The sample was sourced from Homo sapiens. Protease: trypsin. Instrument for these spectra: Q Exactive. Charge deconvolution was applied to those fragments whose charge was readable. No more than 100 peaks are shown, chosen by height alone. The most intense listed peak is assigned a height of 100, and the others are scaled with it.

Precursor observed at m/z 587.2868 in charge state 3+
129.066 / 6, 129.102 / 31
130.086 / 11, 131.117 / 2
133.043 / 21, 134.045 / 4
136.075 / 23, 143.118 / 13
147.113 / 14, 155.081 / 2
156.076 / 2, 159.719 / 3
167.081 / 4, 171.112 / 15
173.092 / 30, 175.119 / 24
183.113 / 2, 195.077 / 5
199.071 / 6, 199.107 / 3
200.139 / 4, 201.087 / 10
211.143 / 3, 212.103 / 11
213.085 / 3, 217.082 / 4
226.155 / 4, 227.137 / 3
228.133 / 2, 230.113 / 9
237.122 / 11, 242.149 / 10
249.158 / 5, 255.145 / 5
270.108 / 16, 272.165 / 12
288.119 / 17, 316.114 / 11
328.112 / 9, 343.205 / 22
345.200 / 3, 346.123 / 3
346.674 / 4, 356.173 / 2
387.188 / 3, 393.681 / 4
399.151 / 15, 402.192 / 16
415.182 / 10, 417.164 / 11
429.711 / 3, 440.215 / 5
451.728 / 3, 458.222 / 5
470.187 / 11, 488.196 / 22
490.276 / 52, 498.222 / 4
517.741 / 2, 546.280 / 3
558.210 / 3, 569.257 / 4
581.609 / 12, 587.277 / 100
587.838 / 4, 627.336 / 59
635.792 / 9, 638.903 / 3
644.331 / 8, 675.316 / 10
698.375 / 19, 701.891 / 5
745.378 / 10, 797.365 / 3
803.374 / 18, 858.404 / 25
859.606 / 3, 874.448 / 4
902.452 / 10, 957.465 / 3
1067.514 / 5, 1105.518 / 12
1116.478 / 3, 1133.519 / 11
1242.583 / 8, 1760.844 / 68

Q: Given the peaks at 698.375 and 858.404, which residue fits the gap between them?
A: The gap amounts to 160.029; the matching residue is cysteine (C) with carbamidomethylation at residue mass 160.031.

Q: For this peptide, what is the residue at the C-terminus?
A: Residue: arginine (R).

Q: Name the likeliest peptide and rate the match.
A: FNRQEQVC[+57.0215]AHFAPR
Posterior probability: 99%
Other possibilities: nothing close

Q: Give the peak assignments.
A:
ion	m/z
y1	175.119
y3	343.205
y4	490.276
y5	627.336
y6	698.375
y7	858.404
y7^2	429.711
y8	957.465
b4	546.280
b5	675.316
b6	803.374
b6^2	402.192
b7	902.452
b7^2	451.728
b9	1133.519
b10^2	635.792
y2-17	255.145
b6-17^2	393.681
b9-17	1116.478
a7	874.448
a9	1105.518
p-17^3	581.609
internal AHF	356.173
immonium C(cam)	133.043
immonium C(cam) iso1	134.045

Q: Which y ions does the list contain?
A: y1, y3, y4, y5, y6, y7 and y8.

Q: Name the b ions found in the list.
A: b4, b5, b6, b7, b9 and b10.